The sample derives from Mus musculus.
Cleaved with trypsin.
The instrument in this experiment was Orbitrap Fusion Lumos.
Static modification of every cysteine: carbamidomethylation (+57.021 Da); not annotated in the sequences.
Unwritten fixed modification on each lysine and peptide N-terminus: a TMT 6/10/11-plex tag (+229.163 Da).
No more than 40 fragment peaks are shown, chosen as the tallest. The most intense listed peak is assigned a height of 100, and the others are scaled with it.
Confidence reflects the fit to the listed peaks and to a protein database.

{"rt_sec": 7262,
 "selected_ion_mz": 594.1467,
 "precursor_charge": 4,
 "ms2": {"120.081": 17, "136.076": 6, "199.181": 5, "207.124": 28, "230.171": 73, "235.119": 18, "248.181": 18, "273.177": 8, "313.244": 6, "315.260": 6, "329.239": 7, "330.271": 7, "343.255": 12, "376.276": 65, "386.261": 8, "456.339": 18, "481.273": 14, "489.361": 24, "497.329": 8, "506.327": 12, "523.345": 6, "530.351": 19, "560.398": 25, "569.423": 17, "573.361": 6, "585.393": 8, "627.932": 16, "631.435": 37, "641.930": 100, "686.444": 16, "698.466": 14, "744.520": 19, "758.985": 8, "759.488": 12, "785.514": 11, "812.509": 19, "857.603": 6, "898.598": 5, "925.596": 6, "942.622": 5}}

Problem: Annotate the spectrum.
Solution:
y(1) +K 376.276
y(2) +L 489.361
y(3) +A 560.398
y(4) +A 631.435
y(5) +L 744.520
y(6) +L 857.603
b(1) +L 343.255
b(2) +I 456.339
b(3) +L 569.423
b(4) +E 698.466
b(5) +N 812.509
b(6) +L 925.596
b(7)(2+) +K 641.930
b(9)(2+) +PH 758.985
b(9)(3+) 506.327
a(1) 315.260
internal-PH-CO 207.124
internal-PH 235.119
internal-NLK 585.393
cleaved tag 230.171
b(9)(2+) M+1 759.488

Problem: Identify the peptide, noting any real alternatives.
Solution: LILENLKPHLLAALK
Probability correct: 0.99
Also possible: n/a

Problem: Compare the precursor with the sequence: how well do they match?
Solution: Error +3.6 ppm vs. calculated m/z 594.1446.

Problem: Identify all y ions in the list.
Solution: y1, y2, y3, y4, y5 and y6.

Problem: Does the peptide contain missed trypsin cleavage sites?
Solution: Count: 0.

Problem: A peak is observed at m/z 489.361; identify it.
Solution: Ion y(2) is the peak at m/z 489.361: the last 2 residues (LK), charge 1+.